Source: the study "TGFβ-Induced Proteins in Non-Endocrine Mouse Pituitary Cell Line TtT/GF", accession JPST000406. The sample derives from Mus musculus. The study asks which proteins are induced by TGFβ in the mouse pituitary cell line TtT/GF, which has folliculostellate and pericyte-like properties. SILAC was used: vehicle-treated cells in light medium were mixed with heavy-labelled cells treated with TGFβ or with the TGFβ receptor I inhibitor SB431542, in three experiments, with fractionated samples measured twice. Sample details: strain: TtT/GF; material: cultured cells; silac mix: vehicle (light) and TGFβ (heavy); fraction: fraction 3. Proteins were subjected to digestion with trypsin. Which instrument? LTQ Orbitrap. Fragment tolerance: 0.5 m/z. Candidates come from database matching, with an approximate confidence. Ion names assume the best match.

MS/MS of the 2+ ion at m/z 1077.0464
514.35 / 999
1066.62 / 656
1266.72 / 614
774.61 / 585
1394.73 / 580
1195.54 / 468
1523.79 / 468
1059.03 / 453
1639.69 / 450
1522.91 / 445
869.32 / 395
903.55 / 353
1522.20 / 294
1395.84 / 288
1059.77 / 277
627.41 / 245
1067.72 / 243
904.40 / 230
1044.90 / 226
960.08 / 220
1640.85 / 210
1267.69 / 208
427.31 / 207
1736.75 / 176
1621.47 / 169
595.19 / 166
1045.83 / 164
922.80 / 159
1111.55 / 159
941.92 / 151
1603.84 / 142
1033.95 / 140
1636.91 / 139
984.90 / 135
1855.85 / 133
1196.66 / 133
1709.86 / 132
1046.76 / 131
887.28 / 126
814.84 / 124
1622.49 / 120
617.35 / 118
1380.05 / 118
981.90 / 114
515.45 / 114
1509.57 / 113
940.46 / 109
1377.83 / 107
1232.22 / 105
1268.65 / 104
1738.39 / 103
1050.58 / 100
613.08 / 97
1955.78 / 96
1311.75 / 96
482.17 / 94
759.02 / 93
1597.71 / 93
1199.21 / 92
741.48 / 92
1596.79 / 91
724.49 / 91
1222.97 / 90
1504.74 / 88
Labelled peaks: 427.31 y3, 514.35 y4, 627.41 y5, 774.61 y6, 903.55 y7, 1066.62 y8, 1195.54 y9, 1266.72 y10, 1394.73 y11, 1522.91 y12, 1639.69 b14, 1504.74 y12-H2O, 960.08 y16-H2O++, 741.48 b7-H2O, 940.46 b9-H2O, 1709.86 b15-NH3, 1855.85 b16-H2O, 869.32 y14++ or b8-H2O, 515.45 y4 isotope, 904.40 y7 isotope, 1067.72 y8 isotope, 1196.66 y9 isotope, 1267.69 y10 isotope, 1395.84 y11 isotope, 1523.79 y12 isotope, 1640.85 b14 isotope
Top hit: ESTVTLQQAEYEFLSFVR[Label:13C(6)] [0.99]
Mods: a heavy SILAC label on R18
Elemental formula: C91[13C]6H147N23O32
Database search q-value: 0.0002
Precursor neutral mass: 2152.078 Da